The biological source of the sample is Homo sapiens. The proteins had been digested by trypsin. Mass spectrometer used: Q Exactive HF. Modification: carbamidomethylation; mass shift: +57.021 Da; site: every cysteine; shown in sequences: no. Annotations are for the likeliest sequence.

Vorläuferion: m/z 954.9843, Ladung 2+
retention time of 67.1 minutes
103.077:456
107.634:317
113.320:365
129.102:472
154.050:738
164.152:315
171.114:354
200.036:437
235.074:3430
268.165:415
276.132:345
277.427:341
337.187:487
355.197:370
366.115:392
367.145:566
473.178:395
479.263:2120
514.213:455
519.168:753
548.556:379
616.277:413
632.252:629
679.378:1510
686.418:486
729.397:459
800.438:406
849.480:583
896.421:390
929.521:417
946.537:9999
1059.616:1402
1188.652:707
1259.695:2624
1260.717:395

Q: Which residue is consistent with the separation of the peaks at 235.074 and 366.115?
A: Observed difference: 131.041. Matching residue: methionine (M). Residue mass: 131.040.

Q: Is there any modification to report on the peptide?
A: Yes, list oxidation on M2.

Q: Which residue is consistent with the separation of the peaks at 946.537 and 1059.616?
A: Delta = 113.079; match: leucine or isoleucine (L/I) (residue mass 113.084).

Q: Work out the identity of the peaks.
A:
479.263: y4
679.378: y6
849.480: y8
946.537: y9
1059.616: y10
1188.652: y11
1259.695: y12
235.074: b2
366.115: b3
129.102: y1-H2O
929.521: y9-NH3
473.178: b6-CH4SO
519.168: b6-H2O
632.252: b7-H2O
171.114: int GL
268.165: int IPG
355.197: int PGLS

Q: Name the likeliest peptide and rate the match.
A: {"SM(ox)MGGGLAEIPGLSINFAK": "fairly confident"}

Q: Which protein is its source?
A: Peroxisomal multifunctional enzyme type 2 (HSD17B4, P51659), residues 385 to 403.

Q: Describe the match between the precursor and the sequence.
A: A theoretical m/z of 954.9815 puts the error at +2.9 ppm.

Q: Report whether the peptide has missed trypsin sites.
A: No missed sites.